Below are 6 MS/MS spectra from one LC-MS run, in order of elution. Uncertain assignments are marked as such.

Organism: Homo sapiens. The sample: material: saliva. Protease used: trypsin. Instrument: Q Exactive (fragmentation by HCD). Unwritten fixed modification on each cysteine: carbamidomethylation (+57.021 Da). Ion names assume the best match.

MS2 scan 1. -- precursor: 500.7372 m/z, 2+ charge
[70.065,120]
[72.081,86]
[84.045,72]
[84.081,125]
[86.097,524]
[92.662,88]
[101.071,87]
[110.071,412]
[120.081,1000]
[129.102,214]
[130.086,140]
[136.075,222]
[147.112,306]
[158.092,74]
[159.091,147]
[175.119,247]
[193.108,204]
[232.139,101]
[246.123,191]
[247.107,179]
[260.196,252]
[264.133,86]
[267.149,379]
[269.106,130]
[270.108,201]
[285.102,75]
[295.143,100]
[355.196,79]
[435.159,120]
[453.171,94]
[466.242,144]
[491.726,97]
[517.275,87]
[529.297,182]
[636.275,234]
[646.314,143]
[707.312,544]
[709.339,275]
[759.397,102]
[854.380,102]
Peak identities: 175.119 is y1 +R, 466.242 is y3 +QY, 709.339 is y5 +GW, 158.092 is y1-NH3, 101.071 is a1, 264.133 is a2, 491.726 is prec-H2O++, 84.045 is imm Q-NH3, 136.075 is imm Y, 159.091 is imm W
Assignment: QYGWQYR - 50% / HM(ox)WPGDIK as its M+1 isotope - 10%
Different peptides fit this precursor.

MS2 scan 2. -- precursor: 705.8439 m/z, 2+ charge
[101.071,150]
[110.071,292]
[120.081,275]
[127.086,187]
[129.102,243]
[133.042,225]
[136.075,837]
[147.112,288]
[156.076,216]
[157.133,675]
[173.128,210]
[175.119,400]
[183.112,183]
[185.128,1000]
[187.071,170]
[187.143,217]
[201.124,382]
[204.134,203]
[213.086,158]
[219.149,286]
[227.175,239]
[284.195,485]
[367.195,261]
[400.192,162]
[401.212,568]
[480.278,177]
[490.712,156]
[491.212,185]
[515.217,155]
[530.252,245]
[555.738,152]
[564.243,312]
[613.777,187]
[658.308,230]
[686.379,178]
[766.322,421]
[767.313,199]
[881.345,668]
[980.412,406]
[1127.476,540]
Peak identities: 175.119 is y1 +R, 400.192 is y3 +N(-nh3)Q, 515.217 is y4 +D, 766.322 is y6 +NH, 881.345 is y7 +D, 980.412 is y8 +V, 490.712 is y8++, 1127.476 is y9 +F, 564.243 is y9++, 613.777 is y10++ +V, 185.128 is b2 +AL, 284.195 is b3 +V, 157.133 is a2, 101.071 is imm Q, 110.071 is imm H, 120.081 is imm F, 491.212 is y8++ iso1
Assignment: ALVFVDNHDN(-nh3)QR - 45% / ALVFVDNHDNQ(-nh3)R - 25%
Positional isomers that this scan does not fully resolve.

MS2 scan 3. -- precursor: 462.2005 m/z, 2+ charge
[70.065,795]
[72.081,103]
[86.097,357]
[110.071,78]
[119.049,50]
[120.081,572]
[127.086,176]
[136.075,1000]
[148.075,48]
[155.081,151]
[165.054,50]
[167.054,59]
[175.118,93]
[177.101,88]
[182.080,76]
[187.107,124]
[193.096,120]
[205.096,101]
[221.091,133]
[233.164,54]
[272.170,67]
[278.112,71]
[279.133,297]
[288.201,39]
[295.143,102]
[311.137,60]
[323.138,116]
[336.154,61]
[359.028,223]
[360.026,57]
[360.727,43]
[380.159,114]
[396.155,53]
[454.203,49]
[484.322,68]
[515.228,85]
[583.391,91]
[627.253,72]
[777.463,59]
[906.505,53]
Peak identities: 182.080 is y1 +Y, 279.133 is y2 +P, 336.154 is y3 +G, 205.096 is b2 +FG, 627.253 is b6-H2O, 177.101 is a2, 127.086 is internal-GP-CO, 155.081 is internal-GP, 193.096 is internal-GY-CO, 221.091 is internal-GY, 278.112 is internal-GYG, 70.065 is imm P, 120.081 is imm F, 136.075 is imm Y
Assignment: FGYGYGPY - 50%

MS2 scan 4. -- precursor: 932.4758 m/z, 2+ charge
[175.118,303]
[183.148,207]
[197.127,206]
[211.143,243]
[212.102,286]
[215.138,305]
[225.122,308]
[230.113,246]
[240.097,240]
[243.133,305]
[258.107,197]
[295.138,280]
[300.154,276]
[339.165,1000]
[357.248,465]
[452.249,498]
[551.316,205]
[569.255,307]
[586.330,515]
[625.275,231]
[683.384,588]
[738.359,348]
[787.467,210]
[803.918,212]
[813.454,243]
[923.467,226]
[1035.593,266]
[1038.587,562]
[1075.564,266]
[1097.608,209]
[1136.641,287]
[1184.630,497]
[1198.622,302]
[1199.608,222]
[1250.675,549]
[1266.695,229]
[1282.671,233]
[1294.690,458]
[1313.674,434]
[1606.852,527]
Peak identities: 175.118 is y1 +R, 787.467 is y7, 1035.593 is y9 +TF, 1136.641 is y10 +T, 1294.690 is y12 +GT, 1606.852 is y15 +PSQ, 803.918 is y15++, 258.107 is b2 +QE, 240.097 is b2-H2O, 230.113 is a2, 923.467 is prec-H2O++, 300.154 is internal-AVT(fo)
Assignment: QEPSQGTTTFAVT(fo)SILR - 20% / QEPSQGTTTFAVTS(fo)ILR - 15%
Positional isomers that this scan does not fully resolve.

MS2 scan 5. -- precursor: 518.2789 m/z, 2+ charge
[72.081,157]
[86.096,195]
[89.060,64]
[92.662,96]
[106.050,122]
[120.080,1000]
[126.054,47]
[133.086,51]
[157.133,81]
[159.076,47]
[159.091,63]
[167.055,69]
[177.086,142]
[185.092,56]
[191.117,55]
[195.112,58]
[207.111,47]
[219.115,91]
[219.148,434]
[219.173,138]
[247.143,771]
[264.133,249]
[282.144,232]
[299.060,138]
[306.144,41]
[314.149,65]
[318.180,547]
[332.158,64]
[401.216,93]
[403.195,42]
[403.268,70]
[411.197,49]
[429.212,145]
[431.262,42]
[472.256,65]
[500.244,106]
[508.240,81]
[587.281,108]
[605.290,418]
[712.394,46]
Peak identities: 106.050 is y1 +S, 177.086 is y2 +A, 508.240 is y5 +PSF, 605.290 is y6 +P, 247.143 is b2 +VF, 318.180 is b3 +A, 431.262 is b4 +I, 712.394 is b7 +PPS, 159.076 is y2-H2O, 306.144 is y3-H2O, 587.281 is y6-H2O, 219.148 is a2, 403.268 is a4, 185.092 is internal-PS, 195.112 is internal-PP, 264.133 is internal-PPS-H2O, 282.144 is internal-PPS, 314.149 is internal-PSF-H2O, 332.158 is internal-PSF, 403.195 is internal-PSFA, 429.212 is internal-PPSF, 72.081 is imm V, 86.096 is imm L/I, 120.080 is imm F
Assignment: VFAIPPSFAS - 99%

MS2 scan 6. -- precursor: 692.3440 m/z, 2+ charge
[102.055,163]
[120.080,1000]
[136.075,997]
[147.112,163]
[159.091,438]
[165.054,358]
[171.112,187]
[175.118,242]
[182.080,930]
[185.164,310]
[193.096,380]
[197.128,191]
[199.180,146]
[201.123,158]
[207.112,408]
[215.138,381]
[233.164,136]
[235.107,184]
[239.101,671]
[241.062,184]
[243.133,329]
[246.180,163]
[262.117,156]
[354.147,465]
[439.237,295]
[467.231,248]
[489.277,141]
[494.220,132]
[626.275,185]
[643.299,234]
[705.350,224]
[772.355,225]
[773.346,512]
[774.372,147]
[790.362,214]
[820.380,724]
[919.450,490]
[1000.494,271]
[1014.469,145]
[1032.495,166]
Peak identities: 182.080 is y1 +Y, 239.101 is y2 +G, 643.299 is b6, 790.362 is b7 +F, 1032.495 is b9 +LE, 626.275 is b6-NH3, 772.355 is b7-H2O, 773.346 is b7-NH3, 1014.469 is b9-H2O, 102.055 is imm E, 120.080 is imm F, 136.075 is imm Y
Assignment: QGETLNFLEIGY - 90%